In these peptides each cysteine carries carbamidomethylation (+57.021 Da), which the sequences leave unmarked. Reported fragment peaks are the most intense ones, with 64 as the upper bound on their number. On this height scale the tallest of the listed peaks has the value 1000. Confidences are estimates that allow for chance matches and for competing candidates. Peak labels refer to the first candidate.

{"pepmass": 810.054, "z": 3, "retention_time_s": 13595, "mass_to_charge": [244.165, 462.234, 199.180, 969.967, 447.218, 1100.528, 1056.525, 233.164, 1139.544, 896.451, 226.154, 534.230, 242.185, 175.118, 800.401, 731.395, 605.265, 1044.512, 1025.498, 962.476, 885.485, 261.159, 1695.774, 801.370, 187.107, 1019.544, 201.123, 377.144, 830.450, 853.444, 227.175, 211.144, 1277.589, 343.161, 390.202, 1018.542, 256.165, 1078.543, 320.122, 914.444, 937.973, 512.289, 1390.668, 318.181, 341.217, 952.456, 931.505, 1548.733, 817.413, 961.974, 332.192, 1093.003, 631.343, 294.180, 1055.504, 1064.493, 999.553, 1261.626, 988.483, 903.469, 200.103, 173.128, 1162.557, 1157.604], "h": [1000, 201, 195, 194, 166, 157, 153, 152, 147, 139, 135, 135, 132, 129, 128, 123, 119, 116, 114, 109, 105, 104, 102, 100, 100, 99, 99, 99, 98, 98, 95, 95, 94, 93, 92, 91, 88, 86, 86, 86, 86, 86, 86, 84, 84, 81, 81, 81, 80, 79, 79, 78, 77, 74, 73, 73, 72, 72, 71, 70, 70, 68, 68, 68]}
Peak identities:
244.165  y(2)
1044.512  y(9)
1157.604  y(10)
817.413  y(14)++
896.451  y(16)++
969.967  y(17)++
320.122  b(3)
377.144  b(4)
1093.003  b(20)++
226.154  y(2)-H2O
937.973  y(17)-CH4SO++
343.161  int GDGI
Best candidate: FGDGIM[Oxidation]SAIDFTLDVDKVEDPK
How sure: uncertain, 60%
Other candidates: FGDGIM[Oxidation]SAIDFTIDVDKVEDPK - outside chance, 25%
Mass alone cannot separate the I and L versions.

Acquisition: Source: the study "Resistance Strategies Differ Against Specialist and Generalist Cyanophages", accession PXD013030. The study examines how naturally resistant marine Synechococcus cyanobacteria resist infection by specialist and generalist cyanophages, and whether resistance acts outside the cell (blocking entry) or inside it (arrest during infection). Proteomics was run on cyanobacterial cultures infected with cyanophages, plus an uninfected culture. The sample: organism: Synechococcus; treatment: cyanophage infection. For digestion, trypsin was used. Spectra were recorded on Q Exactive using HCD fragmentation.